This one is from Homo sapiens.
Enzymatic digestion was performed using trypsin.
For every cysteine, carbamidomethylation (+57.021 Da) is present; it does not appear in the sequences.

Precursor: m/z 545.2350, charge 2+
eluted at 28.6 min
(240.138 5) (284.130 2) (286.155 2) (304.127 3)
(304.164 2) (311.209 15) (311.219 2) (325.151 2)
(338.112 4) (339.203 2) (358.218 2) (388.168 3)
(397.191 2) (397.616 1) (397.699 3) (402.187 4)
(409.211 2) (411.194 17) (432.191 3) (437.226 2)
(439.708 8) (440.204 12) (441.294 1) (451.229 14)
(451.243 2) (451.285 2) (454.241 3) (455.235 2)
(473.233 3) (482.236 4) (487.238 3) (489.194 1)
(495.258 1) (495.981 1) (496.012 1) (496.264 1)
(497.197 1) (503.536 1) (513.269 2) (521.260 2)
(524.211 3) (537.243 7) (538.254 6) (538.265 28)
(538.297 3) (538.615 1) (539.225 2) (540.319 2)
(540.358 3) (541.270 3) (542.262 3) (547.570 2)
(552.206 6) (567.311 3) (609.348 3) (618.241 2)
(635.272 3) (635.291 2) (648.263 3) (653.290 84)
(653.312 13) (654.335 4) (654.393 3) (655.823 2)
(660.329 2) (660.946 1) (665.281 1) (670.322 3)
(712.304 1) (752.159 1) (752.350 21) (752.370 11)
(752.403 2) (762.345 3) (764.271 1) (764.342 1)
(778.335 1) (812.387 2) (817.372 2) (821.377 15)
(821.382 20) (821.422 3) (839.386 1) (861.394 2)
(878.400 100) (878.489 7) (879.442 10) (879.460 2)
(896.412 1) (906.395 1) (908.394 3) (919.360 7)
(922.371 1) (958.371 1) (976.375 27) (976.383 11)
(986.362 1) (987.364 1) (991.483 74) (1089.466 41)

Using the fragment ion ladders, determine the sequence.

Precursor m/z = 545.2350, charge = 2+, neutral mass = 1088.455 Da.

For the y series, read from the C-terminus and start from water plus a proton (19.018):
y2 304.164: +285.146 = a mass that would fit E + R, or V + W
y3 451.229: +147.065 = F
y4 538.265: +87.036 = S
y5 653.290: +115.025 = D
y6 752.350: +99.060 = V
y7 919.360: +167.010 = S(+79.97)
y8 976.375: +57.015 = G
The gap from the last y ion to the whole peptide (MH+) is 113.09, which corresponds to L/I

b ions in order from the N-terminus, measured from a proton (1.007):
b? 338.112: +337.105 = a gap (residues unknown)
b? 552.206: +214.094 = a mass that would fit D + V

So far the sequence reads LGS(ph)VDSF(285.146 Da), with masses in place of the unread parts. L is written for L/I.

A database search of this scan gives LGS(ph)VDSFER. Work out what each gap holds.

285.146: ER, 285.144 by calculation
Its calculated mass is 1088.454 Da, and the precursor gives 1088.455.

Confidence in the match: very strong
Ion assignments: y8-98 at 878.40, y5 at 653.29, precursor at 1089.47, y4 at 538.27, y8 at 976.38, y6 at 752.35, y7-98^2 at 411.19, y7-98 at 821.38, y3 at 451.23, y8-98^2 at 439.71, y7 at 919.36, b5 at 552.21, b3-98 at 240.14, b3 at 338.11, b6-98 at 541.27, a5 at 524.21, y5-18 at 635.27, y2 at 304.16, y2-18 at 286.16, b4-98 at 339.20, b8-98 at 817.37, y8-18 at 958.37